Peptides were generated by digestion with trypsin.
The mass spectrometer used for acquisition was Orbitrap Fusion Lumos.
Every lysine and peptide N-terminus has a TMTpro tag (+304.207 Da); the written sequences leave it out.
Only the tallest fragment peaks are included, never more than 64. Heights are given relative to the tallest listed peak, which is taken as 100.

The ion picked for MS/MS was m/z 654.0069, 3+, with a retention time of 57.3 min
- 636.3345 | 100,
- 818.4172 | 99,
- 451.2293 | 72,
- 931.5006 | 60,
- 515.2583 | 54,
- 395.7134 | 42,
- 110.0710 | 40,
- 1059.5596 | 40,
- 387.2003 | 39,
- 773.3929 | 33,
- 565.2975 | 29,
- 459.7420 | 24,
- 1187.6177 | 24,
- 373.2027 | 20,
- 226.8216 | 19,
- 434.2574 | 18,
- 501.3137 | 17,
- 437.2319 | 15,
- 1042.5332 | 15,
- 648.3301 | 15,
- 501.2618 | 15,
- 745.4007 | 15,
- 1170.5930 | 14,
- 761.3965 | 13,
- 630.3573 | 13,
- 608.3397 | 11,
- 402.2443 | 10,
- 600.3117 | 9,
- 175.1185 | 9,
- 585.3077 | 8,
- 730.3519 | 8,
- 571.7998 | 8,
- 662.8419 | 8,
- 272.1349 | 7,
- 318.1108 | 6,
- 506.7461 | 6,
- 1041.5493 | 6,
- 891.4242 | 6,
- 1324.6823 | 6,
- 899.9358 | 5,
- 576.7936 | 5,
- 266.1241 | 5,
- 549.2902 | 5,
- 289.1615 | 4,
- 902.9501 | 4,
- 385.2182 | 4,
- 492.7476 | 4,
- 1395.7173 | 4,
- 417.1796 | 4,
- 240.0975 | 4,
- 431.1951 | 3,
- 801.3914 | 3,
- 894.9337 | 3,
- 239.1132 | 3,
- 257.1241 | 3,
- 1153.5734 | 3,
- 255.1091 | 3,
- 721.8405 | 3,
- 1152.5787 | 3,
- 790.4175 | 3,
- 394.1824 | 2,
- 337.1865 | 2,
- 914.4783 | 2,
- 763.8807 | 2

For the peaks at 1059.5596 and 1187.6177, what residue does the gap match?
The residue matching the gap of 128.0581 is glutamine (Q), residue mass 128.0586.

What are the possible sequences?
- EMAHQQIGMEVLNR | near certain, 99%

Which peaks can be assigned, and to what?
110.0710 imm. H; 175.1185 y1; 257.1241 internal QQ; 266.1241 internal HQ; 272.1349 y2-NH3; 289.1615 y2; 318.1108 internal GME; 385.2182 y3-NH3; 387.2003 b4 2+; 394.1824 internal HQQ; 402.2443 y3; 417.1796 internal GMEV; 431.1951 internal IGME; 434.2574 b1; 451.2293 b5 2+; 501.3137 y4; 506.7461 b6-NH3 2+; 515.2583 b6 2+; 565.2975 b2; 571.7998 b7 2+; 585.3077 y10-H2O 2+; 600.3117 b8 2+; 608.3397 a3; 630.3573 y5; 636.3345 b3; 648.3301 precursor-NH3 3+; 662.8419 y11 2+; 721.8405 b10-NH3 2+; 730.3519 b10 2+; 745.4007 a4; 761.3965 y6; 763.8807 y13 2+; 773.3929 b4; 801.3914 y7-NH3; 818.4172 y7; 914.4783 y8-NH3; 931.5006 y8; 1041.5493 y9-H2O; 1042.5332 y9-NH3; 1059.5596 y9; 1170.5930 y10-NH3; 1187.6177 y10; 1324.6823 y11; 1395.7173 y12

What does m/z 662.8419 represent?
The peak at m/z 662.8419 is the ion y11 2+, which here means the last 11 residues (HQQIGMEVLNR), charge 2+.

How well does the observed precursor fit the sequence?
By calculation the m/z is 654.0070, which means an error of -0.1 ppm.